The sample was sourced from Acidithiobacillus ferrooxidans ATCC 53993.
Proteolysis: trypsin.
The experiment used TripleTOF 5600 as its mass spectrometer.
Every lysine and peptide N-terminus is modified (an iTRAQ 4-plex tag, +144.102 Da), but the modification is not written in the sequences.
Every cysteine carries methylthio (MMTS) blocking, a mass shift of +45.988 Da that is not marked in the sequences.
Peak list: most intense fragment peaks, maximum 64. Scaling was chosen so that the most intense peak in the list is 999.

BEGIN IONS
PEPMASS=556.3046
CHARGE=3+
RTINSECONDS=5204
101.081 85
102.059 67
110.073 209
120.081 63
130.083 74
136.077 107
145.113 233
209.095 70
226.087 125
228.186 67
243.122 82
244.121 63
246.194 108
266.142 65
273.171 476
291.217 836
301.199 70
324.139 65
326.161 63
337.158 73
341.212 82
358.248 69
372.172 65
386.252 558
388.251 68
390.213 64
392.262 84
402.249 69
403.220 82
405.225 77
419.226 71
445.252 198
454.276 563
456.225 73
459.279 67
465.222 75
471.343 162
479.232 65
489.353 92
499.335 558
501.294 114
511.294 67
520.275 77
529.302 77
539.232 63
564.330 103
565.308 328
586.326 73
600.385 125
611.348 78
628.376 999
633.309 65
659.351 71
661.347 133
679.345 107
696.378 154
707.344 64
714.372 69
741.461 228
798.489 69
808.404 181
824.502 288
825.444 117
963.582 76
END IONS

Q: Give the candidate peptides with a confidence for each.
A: QLLELTENQYK
Posterior probability: 99%

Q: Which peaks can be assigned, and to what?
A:
* 628.376 = b4
* 291.217 = y1
* 454.276 = y2
* 386.252 = b2
* 499.335 = b3
* 273.171 = b1
* 565.308 = y3-NH3
* 824.502 = b6-H2O
* 741.461 = b5
* 808.404 = y5-NH3
* 471.343 = a3
* 696.378 = y4
* 600.385 = a4
* 679.345 = y4-NH3
* 136.077 = imm Y
* 611.348 = b4-NH3
* 520.275 = y7++

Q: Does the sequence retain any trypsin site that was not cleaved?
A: There are none.

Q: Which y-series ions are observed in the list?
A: y1, y2, y4 and y7.